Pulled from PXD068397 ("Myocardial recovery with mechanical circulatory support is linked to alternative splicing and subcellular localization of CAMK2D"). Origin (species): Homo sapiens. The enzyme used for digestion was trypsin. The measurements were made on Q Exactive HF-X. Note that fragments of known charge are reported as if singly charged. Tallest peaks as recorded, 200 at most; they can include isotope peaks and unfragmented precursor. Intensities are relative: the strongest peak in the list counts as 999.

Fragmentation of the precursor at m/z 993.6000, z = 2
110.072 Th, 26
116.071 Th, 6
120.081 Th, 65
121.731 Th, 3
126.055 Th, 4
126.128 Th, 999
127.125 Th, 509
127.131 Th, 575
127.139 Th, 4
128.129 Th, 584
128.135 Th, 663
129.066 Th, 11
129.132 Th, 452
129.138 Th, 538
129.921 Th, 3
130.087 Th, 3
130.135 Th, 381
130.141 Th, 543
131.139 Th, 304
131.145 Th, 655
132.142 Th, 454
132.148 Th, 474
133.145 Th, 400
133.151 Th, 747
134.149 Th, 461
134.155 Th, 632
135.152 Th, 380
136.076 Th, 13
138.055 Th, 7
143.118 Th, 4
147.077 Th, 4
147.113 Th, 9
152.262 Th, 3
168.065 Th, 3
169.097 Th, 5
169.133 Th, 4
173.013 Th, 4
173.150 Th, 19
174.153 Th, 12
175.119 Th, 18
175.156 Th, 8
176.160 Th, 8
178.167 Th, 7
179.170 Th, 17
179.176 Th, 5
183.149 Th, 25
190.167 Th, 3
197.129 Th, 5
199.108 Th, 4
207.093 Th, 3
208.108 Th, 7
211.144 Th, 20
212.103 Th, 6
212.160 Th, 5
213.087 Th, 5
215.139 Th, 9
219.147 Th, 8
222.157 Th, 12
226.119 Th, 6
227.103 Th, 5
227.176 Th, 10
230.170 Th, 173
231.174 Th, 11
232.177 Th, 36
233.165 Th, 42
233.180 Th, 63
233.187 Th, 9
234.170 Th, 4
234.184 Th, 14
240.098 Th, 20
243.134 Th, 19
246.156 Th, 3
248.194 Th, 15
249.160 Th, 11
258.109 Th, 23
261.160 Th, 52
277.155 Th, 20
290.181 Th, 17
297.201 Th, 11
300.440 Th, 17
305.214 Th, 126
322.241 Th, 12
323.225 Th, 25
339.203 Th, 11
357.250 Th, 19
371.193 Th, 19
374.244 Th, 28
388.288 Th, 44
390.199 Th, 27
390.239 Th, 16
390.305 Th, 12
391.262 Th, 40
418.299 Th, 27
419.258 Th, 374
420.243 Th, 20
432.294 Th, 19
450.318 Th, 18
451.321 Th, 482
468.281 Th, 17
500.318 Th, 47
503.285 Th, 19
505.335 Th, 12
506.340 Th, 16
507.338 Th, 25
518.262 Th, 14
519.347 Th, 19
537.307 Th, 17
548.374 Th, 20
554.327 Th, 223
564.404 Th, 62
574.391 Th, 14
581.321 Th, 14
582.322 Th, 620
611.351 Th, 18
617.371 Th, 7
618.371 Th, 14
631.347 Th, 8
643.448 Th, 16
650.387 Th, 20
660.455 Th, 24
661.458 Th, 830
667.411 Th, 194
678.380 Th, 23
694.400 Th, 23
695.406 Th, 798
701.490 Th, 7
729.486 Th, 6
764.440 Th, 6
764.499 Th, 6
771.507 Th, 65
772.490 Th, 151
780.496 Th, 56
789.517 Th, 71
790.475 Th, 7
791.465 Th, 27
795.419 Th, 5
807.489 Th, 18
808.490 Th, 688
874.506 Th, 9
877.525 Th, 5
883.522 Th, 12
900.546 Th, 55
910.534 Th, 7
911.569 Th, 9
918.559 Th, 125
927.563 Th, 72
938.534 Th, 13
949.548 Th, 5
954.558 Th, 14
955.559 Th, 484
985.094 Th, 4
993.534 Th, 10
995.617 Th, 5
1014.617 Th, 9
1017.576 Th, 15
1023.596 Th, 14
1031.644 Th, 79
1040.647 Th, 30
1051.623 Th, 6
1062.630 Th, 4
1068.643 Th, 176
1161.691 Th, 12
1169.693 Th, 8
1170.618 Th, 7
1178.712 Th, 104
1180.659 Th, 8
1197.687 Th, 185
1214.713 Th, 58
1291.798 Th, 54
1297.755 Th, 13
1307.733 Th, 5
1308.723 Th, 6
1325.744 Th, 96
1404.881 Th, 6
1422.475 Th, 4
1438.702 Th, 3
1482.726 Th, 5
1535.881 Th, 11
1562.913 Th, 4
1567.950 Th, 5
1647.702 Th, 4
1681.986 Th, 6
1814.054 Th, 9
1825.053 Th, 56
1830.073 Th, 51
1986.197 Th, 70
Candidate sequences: {"(+304.21)-NYIIFIEQPLK(+304.21)": 0.99}
Modified residues: a TMTpro tag on the N-terminus and a TMTpro tag on K11
Elemental formula: C83[13C]14H154N16[15N]4O23
Theoretical neutral mass: 1985.1847 Da
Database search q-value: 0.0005
Protein: Carotenoid-cleaving dioxygenase, mitochondrial (BCO2, Q9BYV7)
Location: 293-303
Measured neutral mass: 1985.185 Da
Order not fixed by the main ion series: none
Fragment matches: 120.081: F immonium, 126.128: reporter, 127.125: reporter, 127.131: reporter, 127.139: reporter, 128.129: reporter, 128.135: reporter, 129.132: reporter, 129.138: reporter, 130.135: reporter, 130.141: reporter, 131.139: reporter, 131.145: reporter, 132.142: reporter, 132.148: reporter, 133.145: reporter, 133.151: reporter, 134.149: reporter, 134.155: reporter, 135.152: reporter, 136.076: Y immonium, 183.149: internal-PL-CO, 211.144: internal-PL, 215.139: internal-IE-CO, 226.119: internal-QP, 227.176: internal-II, 233.165: internal-IF-CO, 234.170: internal-IF-CO 13C, 240.098: internal-EQ-H2O, 243.134: internal-IE, 249.160: internal-YI-CO, 258.109: internal-EQ, 261.160: internal-IF, 277.155: internal-YI, 305.214: whole tag, 339.203: internal-QPL, 371.193: internal-IEQ, 374.244: internal-IIF, 390.239: internal-YII, 391.262: a1, 419.258: b1, 451.321: y1, 503.285: internal-IFIE, 518.262: internal-FIEQ, 537.307: internal-YIIF, 554.327: a2, 564.404: y2, 582.322: b2, 643.448: y3-H2O, 661.458: y3, 667.411: a3, 678.380: b3-NH3, 695.406: b3, 771.507: y4-H2O, 772.490: y4-NH3, 780.496: a4, 789.517: y4, 790.475: b4-H2O, 791.465: b4-NH3, 808.490: b4, 900.546: y5-H2O, 918.559: y5, 927.563: a5, 938.534: b5-NH3, 955.559: b5, 985.094: p-NH3^2, 1014.617: y6-NH3, 1031.644: y6, 1040.647: a6, 1051.623: b6-NH3, 1068.643: b6, 1161.691: y7-NH3, 1169.693: a7, 1178.712: y7, 1180.659: b7-NH3, 1197.687: b7, 1291.798: y8, 1297.755: a8, 1307.733: b8-H2O, 1308.723: b8-NH3, 1325.744: b8, 1404.881: y9, 1535.881: b10, 1567.950: y10, 1986.197: p